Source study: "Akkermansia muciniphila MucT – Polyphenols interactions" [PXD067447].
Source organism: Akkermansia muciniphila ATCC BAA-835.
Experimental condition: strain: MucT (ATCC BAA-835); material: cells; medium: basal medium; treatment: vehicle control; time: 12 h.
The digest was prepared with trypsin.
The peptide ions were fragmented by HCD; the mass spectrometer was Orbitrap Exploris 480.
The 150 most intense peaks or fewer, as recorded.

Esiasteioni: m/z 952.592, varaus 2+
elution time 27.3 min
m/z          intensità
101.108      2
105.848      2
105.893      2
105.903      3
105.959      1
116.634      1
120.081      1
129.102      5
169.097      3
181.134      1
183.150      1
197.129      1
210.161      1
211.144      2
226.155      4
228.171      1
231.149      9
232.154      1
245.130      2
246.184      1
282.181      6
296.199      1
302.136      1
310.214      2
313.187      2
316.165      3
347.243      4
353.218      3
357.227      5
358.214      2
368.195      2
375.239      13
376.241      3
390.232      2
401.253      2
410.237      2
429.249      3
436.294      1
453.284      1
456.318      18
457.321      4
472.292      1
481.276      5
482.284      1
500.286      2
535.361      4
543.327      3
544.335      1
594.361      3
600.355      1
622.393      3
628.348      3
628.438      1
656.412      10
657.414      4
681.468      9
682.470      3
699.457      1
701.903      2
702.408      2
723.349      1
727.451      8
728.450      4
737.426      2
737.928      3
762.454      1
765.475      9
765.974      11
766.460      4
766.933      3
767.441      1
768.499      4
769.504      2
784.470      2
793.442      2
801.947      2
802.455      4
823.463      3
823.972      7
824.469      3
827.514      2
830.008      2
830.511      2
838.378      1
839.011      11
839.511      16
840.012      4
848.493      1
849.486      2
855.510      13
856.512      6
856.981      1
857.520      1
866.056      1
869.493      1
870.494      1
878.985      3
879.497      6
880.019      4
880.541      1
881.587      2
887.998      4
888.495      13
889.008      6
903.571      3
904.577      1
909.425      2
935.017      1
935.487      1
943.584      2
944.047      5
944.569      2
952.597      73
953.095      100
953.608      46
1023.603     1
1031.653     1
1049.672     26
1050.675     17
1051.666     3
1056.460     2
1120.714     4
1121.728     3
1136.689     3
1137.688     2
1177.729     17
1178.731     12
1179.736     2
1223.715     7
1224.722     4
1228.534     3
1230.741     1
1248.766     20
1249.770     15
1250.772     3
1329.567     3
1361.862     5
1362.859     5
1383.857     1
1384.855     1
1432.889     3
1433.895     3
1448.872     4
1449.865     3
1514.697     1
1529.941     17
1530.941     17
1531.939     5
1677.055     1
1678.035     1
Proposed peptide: KVFPAIAGAPALSPKPLVK (very high)
PTMs: none | Chemical formula: C92H154N22O21 | Theoretical neutral mass: 1903.1659 Da | Share of listed intensity explained: 75% | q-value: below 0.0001 | Protein's organism: Akkermansia muciniphila | Precursor neutral mass: 1903.169 Da
Fragment matches: 246.184 is y2+, 456.318 is y4+, 681.468 is y6+, 768.499 is y7+, 881.587 is y8+, 1049.672 is y10+, 1120.714 is y11+, 1177.729 is y12+, 1248.766 is y13+, 1361.862 is y14+, 1432.889 is y15+, 1529.941 is y16+, 765.475 is y16++, 839.011 is y17++, 228.171 is b2+, 375.239 is b3+, 472.292 is b4+, 543.327 is b5+, 656.412 is b6+, 727.451 is b7+, 784.470 is b8+, 855.510 is b9+, 1023.603 is b11+, 1136.689 is b12+, 1223.715 is b13+, 1448.872 is b15+, 830.008 is b17++, 129.102 is y1-H2O+, 1031.653 is y10-H2O+, 880.019 is y18-NH3++, 210.161 is b2-H2O+, 211.144 is b2-NH3+, 357.227 is b3-H2O+, 358.214 is b3-NH3+, 766.460 is b8-H2O+, 101.108 is a1+, 347.243 is a3+, 699.457 is a7+, 827.514 is a9+, 943.584 is p-H2O++, 952.597 is p++, 169.097 is PA internal, 226.155 is PK internal, 245.130 is FP internal, 282.181 is PAI internal, 310.214 is PLV internal, 313.187 is SPK internal, 316.165 is FPA internal, 353.218 is PAIA internal, 410.237 is SPKP internal, 429.249 is FPAI internal, 436.294 is PKPL internal, 481.276 is PAIAGA internal, 535.361 is PKPLV internal, 594.361 is PALSPK internal, 120.081 is Imm-F, 376.241 is b3+ iso1, 457.321 is y4+ iso1, 482.284 is PAIAGA internal iso1, 544.335 is b5+ iso1, 657.414 is b6+ iso1, 682.470 is y6+ iso1, 728.450 is b7+ iso1, 765.974 is y16++ iso1, 769.504 is y7+ iso1, 830.511 is b17++ iso1, 839.511 is y17++ iso1, 840.012 is y17++ iso2, 856.512 is b9+ iso1, 857.520 is b9+ iso2, 953.095 is p++ iso1, 1050.675 is y10+ iso1, 1137.688 is b12+ iso1, 1178.731 is y12+ iso1, 1179.736 is y12+ iso2, 1224.722 is b13+ iso1, 1249.770 is y13+ iso1, 1250.772 is y13+ iso2, 1362.859 is y14+ iso1, 1433.895 is y15+ iso1, 1449.865 is b15+ iso1, 1530.941 is y16+ iso1, 1531.939 is y16+ iso2